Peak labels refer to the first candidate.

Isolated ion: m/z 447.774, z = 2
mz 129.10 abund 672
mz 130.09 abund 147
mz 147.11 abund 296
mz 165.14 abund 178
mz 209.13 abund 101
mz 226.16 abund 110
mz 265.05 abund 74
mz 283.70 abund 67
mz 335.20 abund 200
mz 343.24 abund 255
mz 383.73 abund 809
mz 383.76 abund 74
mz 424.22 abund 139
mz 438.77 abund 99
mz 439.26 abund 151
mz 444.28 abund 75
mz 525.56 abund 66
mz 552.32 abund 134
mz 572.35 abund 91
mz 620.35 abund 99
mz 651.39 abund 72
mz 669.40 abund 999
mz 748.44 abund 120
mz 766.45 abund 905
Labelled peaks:
ion	m/z
y1	147.11
y3	343.24
y4	444.28
y5	572.35
y6	669.40
y6(2+)	335.20
y7	766.45
y7(2+)	383.73
b2	226.16
b5	552.32
b7	748.44
y1-H2O	129.10
y1-NH3	130.09
y6-H2O	651.39
b2-NH3	209.13
precursor-H2O(2+)	438.77
precursor-NH3(2+)	439.26
internal PPQT	424.22
internal PPQTPV	620.35
Sequence: KPPQTPVK
Probability correct: 0.99
Molecular formula: C41H71N11O11
Bond coverage: 6 of 7
From protein: Venom dipeptidyl peptidase 4 (LOC113501552, A0A7E5WD01)
Precursor neutral mass: 893.533 Da
Order not shown by the fragments: P6-V7

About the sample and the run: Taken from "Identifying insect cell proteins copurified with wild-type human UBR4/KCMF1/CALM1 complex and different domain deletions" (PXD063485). Sample species: Trichoplusia ni. Conditions of this sample: strain: High Five cells; material: purified recombinant human UBR4/KCMF1/CALM1 complex with copurified insect proteins; extract: HisTrap affinity and size-exclusion purification. Proteolytic enzyme: trypsin. For these measurements the instrument was Orbitrap Exploris 480 and fragmentation was done by HCD.